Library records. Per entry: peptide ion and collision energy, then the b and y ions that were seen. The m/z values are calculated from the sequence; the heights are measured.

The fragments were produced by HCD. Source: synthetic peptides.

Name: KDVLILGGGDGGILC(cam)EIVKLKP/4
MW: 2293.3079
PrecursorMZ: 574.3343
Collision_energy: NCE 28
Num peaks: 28
116.071 17 y1
244.129 9 b2
244.166 10 y2
341.729 5 b6(2+)
343.198 6 b3
370.239 4 b7(2+)
456.282 27 b4
485.345 4 y4
493.789 11 y8(2+)
513.285 3 b11(2+)
538.296 7 y16(3+)
550.331 41 y9(2+)
569.366 100 b5
575.990 8 y17(3+)
606.873 6 y10(2+)
635.384 10 y11(2+)
663.894 23 y12(2+)
682.450 18 b6
721.408 7 y13(2+)
739.471 7 b7
749.919 18 y14(2+)
778.429 18 y15(2+)
806.940 60 y16(2+)
863.482 8 y17(2+)
905.493 9 b18(2+)
986.570 4 y8
1082.584 4 b12
1099.654 3 y9

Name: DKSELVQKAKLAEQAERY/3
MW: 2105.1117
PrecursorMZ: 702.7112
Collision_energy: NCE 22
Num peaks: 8
182.081 20 y1
564.325 20 b10(2+)
620.867 40 b11(2+)
656.385 40 b12(2+)
720.906 20 b13(2+)
823.965 20 y14(2+)
888.486 40 y15(2+)
932.002 100 y16(2+)

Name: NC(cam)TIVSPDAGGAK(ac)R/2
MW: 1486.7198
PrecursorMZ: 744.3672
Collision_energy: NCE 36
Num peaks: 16
175.119 14 y1
275.081 72 b2
345.224 2 y2
376.129 23 b3
407.214 4 y8(2+)
473.283 3 y4
489.213 5 b4
530.305 9 y5
601.342 88 y6
657.311 1 b13(2+)
716.369 11 y7
813.421 70 y8
900.453 98 y9
999.522 100 y10
1112.606 29 y11
1213.654 30 y12

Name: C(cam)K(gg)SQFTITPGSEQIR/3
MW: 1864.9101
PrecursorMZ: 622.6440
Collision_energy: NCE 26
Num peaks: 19
175.119 2 y1
393.709 65 y7(2+)
403.176 2 b2
416.262 2 y3
433.695 9 b6(2+)
444.233 20 y8(2+)
490.237 4 b7(2+)
540.761 18 b8(2+)
545.304 1 y4
618.266 2 b4
632.336 4 y5
689.358 13 y6
765.335 6 b5
786.410 100 y7
866.383 14 b6
887.458 23 y8
979.467 9 b7
1000.542 4 y9
1080.514 9 b8

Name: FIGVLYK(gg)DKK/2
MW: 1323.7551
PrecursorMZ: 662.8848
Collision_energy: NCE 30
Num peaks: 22
147.113 5 y1
261.160 28 b2
275.208 14 y2
318.181 32 b3
390.235 5 y3
398.222 1 y5(2+)
417.250 12 b4
454.764 7 y6(2+)
504.298 6 y7(2+)
530.334 2 b5
532.809 47 y8(2+)
589.351 21 y9(2+)
632.373 14 y4
693.397 1 b6
795.436 37 y5
908.520 53 y6
935.535 2 b7
1007.588 9 y7
1050.562 4 b8
1064.610 100 y8
1177.694 3 y9
1178.657 2 b9

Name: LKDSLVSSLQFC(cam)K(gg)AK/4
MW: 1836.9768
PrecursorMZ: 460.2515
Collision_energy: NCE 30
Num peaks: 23
147.113 11 y1
218.150 12 y2
242.186 4 b2
279.168 2 b5(2+)
310.663 2 y4(2+)
328.703 2 b6(2+)
357.213 5 b3
384.197 2 y5(2+)
444.245 13 b4
448.226 6 y6(2+)
460.288 100 y3
504.768 10 y7(2+)
548.284 5 y8(2+)
557.329 41 b5
591.800 10 y9(2+)
620.318 32 y4
641.335 2 y10(2+)
656.398 5 b6
743.430 2 b7
767.387 54 y5
830.462 4 b8
895.445 24 y6
1008.530 6 y7

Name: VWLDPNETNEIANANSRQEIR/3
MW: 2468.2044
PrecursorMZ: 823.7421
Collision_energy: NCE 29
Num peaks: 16
175.119 1 y1
286.155 30 b2
288.203 3 y2
399.239 3 b3
514.266 4 b4
579.802 1 y10(2+)
636.344 2 y11(2+)
757.887 2 y13(2+)
808.411 6 y14(2+)
872.932 3 y15(2+)
929.954 4 y16(2+)
978.480 100 y17(2+)
1026.990 1 b18(2+)
1035.994 30 y18(2+)
1092.536 38 y19(2+)
1185.575 1 y20(2+)

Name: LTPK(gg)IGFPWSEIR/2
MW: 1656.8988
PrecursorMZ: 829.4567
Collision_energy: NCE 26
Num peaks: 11
215.139 1 b2
554.330 2 b4
667.414 2 b5
722.391 100 y11(2+)
772.915 3 y12(2+)
787.410 6 y6
871.504 2 b7
934.478 2 y7
991.500 11 y8
1104.584 5 y9
1443.774 3 y11